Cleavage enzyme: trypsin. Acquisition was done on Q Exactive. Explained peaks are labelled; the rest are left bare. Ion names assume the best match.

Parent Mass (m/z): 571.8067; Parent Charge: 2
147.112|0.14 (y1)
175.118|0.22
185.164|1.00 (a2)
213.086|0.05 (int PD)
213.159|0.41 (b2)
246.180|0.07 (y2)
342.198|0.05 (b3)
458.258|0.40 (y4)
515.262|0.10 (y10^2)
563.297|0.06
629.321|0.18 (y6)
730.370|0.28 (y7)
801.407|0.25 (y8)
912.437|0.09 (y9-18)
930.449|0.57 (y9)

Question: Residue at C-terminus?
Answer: Lysine, symbol K.

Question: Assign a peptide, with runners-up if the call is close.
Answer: {"LVEATGNPDVK": "very strong"}

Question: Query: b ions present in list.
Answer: b2 and b3.

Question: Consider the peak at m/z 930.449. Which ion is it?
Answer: mz=930.449; ion=y9; description=the last 9 residues (EATGNPDVK), charge 1+

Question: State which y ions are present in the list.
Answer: y1, y2, y4, y6, y7, y8, y9 and y10.

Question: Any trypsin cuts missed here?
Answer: No, none.